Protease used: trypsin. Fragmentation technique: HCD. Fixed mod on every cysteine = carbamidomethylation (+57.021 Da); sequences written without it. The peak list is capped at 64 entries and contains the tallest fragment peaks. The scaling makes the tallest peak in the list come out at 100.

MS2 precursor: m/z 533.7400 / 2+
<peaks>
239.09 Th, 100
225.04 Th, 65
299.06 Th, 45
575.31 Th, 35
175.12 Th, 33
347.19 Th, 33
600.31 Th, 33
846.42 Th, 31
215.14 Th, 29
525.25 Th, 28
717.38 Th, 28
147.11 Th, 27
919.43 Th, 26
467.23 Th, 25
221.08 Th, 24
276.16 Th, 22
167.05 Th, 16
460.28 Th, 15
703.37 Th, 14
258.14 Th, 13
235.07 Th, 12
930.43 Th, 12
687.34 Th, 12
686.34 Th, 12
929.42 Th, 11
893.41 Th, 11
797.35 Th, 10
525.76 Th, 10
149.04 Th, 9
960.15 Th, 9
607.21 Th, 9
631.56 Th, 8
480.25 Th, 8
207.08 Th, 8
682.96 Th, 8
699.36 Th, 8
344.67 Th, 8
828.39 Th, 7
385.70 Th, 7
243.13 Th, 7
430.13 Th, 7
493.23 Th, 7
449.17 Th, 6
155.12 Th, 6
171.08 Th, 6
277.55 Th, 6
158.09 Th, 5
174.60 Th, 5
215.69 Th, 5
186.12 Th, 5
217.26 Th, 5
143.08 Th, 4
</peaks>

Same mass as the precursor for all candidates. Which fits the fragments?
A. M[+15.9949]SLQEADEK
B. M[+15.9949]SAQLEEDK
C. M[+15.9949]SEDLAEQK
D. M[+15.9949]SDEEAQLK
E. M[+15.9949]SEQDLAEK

E, namely M[+15.9949]SEQDLAEK. The number of matched b and y ions is 4 for A, 3 for B, 4 for C, 4 for D and 9 for E.

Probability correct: 99%
Peak labels: 147.11 [y1], 276.16 [y2], 347.19 [y3], 460.28 [y4], 575.31 [y5], 703.37 [y6], 919.43 [y8], 235.07 [b2], 607.21 [b5], 258.14 [y2-18], 686.34 [y6-17], 171.08 [b2-64], 207.08 [a2]